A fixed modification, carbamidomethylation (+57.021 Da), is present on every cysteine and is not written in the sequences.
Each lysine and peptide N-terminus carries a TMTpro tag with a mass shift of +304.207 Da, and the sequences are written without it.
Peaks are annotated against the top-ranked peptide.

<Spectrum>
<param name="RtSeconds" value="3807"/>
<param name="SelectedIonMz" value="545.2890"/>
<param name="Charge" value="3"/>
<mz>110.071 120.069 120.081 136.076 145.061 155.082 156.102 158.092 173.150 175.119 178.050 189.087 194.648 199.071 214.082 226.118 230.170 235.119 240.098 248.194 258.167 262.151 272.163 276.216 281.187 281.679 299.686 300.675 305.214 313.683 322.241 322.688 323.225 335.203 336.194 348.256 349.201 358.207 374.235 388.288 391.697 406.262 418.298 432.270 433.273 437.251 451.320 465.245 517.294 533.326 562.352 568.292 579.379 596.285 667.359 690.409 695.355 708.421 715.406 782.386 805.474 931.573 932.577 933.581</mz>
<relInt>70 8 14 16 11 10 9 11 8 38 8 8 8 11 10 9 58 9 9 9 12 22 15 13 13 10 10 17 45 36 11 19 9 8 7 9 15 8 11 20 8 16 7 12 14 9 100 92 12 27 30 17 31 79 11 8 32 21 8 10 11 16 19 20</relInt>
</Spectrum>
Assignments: y2-NH3++ = 281.679 | intact tag = 305.214 | a1 = 437.251 | y1 = 451.320 | b1 = 465.245 | y2-NH3 = 562.352 | a2 = 568.292 | y2 = 579.379 | b2 = 596.285 | a3 = 667.359 | y3-H2O = 690.409 | b3 = 695.355 | y3 = 708.421 | b4 = 782.386
Suggested sequence: CMVSGSEQK
Confidence: 99%
Close rivals: nothing close
Elemental formula: C55[13C]14H118N14[15N]4O22S2 | Calculated mass: 1632.8461 Da | Precursor error: -0.5 ppm | Explained intensity: 40% | Protein's organism: Homo sapiens | Order not shown by the fragments: G5-S6

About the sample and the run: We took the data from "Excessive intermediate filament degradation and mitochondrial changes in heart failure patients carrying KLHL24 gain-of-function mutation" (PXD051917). Biological source: Homo sapiens. enzyme=trypsin. The instrument in this experiment was Orbitrap Exploris 480; ions were fragmented by HCD.